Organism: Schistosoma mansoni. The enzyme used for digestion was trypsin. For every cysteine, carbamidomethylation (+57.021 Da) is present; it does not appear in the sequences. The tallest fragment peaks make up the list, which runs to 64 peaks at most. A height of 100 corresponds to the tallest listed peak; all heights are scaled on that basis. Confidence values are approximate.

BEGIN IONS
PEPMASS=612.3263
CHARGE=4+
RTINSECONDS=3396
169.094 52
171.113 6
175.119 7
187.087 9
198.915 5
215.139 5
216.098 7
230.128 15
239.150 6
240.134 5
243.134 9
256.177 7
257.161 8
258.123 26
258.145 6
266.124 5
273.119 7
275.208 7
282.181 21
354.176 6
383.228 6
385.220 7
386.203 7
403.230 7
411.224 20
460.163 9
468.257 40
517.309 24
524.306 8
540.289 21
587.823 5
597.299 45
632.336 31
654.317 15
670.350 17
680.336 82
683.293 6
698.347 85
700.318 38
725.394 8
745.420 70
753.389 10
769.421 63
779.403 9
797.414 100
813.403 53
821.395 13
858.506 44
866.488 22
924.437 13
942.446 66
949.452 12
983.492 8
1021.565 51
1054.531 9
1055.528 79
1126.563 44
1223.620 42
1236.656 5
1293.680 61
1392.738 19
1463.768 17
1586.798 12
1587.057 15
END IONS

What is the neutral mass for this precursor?
A neutral mass of 2445.276 Da follows from (m/z − 1.00728) × 4.

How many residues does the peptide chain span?
The peptide is 21 residues long.

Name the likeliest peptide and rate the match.
RVPDETVWAVGSQYILDNQKK, probability 99%

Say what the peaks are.
y2 at 275.208; y4 at 517.309; y5 at 632.336; y6 at 745.420; y7 at 858.506; y8 at 1021.565; y10 at 1236.656; y11 at 1293.680; y12 at 1392.738; b2 at 256.177; b4 at 468.257; b5 at 597.299; b6 at 698.347; b7 at 797.414; b8 at 983.492; b9 at 1054.531; b2-NH3 at 239.150; b6-H2O at 680.336; b7-H2O at 779.403; a6 at 670.350; a7 at 769.421; AV internal at 171.113; SQ internal at 216.098; WA-CO internal at 230.128; QK internal at 257.161; WA internal at 258.123; GSQ internal at 273.119

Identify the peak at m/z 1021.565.
m/z 1021.565: y8, the last 8 residues (YILDNQKK), charge 1+.

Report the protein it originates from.
Voltage-dependent anion-selective channel protein 1 (G4VN15), residues 211 to 231.

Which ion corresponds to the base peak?
That's b7 at m/z 797.414, in other words the first 7 residues (RVPDETV), charge 1+.